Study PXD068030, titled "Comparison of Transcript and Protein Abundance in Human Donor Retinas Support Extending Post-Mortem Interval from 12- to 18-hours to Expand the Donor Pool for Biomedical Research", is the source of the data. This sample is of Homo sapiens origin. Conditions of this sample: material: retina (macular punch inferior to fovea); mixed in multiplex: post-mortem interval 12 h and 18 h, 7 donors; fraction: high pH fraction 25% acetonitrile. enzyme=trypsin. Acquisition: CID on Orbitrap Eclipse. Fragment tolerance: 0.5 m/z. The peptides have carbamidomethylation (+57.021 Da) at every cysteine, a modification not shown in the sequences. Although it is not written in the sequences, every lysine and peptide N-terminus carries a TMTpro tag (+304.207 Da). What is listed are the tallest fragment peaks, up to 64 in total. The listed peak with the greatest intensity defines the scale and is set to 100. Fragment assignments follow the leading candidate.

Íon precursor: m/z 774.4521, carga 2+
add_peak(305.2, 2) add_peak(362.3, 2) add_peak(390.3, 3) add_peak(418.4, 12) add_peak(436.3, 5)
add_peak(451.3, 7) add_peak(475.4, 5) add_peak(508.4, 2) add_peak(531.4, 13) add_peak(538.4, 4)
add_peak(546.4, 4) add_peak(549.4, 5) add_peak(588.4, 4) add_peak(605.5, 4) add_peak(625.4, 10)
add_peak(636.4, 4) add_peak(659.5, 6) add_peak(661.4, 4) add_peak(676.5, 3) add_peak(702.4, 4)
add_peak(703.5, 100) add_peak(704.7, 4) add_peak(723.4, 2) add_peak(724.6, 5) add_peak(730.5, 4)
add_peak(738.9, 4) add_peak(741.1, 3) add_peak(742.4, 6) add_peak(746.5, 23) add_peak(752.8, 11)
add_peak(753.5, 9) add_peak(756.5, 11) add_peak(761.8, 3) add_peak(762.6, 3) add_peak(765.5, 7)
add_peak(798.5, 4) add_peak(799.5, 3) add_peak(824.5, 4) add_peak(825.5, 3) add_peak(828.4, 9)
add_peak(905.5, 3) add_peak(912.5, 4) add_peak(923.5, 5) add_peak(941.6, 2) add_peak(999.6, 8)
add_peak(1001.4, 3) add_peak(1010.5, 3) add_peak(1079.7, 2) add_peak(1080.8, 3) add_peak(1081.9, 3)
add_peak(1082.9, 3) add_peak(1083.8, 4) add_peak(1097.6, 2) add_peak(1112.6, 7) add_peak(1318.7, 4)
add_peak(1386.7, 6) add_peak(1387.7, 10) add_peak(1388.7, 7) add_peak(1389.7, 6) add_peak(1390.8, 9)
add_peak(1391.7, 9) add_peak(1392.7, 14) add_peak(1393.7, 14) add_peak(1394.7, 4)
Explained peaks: y1 (451.3); y2 (538.4); y3 (625.4); y4 (724.6); y6 (912.5); y7 (999.6); y8 (1112.6); b1 (436.3); b2 (549.4); b3 (636.4); b4 (723.4); b5 (824.5); b6 (923.5); b7 (1010.5); b8 (1097.6); b2-18 (531.4); b6-18 (905.5); b8-18 (1079.7); prec-18^2 (765.5)
Candidates:
1. MLSSTVSSK [0.99]
Modified residues: only the fixed ones | Molecular formula: C54[13C]14H120N12[15N]4O21S | Theoretical neutral mass: 1546.8886 Da | Matched intensity: 22% | Backbone bonds with an ion: 8 of 8 | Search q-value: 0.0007 | Source protein: Phosphopentomutase (PGM2, Q96G03) | Residues: 374-382 | Protein's organism: Homo sapiens | Order not fixed by the main ion series: none